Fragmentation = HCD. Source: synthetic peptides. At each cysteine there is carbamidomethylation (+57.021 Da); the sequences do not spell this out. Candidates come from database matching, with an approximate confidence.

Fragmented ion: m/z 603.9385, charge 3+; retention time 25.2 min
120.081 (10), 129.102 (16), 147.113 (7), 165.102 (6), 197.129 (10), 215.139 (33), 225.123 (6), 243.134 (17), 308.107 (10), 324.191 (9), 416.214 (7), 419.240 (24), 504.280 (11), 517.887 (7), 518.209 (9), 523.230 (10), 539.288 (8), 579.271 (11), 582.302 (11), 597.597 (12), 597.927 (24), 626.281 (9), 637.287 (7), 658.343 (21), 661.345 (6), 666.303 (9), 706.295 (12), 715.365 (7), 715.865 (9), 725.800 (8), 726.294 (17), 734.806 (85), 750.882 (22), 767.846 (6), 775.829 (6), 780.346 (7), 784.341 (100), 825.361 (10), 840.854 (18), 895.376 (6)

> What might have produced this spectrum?
EIVGCRAEDNSCPFR
P(correct): 99%

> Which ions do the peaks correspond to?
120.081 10 imm(F)
129.102 16 ?
147.113 7 ?
165.102 6 ?
197.129 10 ?
215.139 33 a2
225.123 6 b2-H2O
243.134 17 b2
308.107 10 ?
324.191 9 b3-H2O
416.214 7 ?
419.240 24 y3
504.280 11 ?
517.887 7 ?
518.209 9 ?
523.230 10 y13³⁺
539.288 8 ?
579.271 11 y4
582.302 11 ?
597.597 12 ?
597.927 24 ?
626.281 9 y10²⁺
637.287 7 ?
658.343 21 ?
661.345 6 ?
666.303 9 y5
706.295 12 y11²⁺
715.365 7 ?
715.865 9 ?
725.800 8 y12-H2O²⁺
726.294 17 y12-NH3²⁺
734.806 85 y12²⁺
750.882 22 ?
767.846 6 ?
775.829 6 y13-NH3²⁺
780.346 7 y6
784.341 100 y13²⁺
825.361 10 ?
840.854 18 ?
895.376 6 y7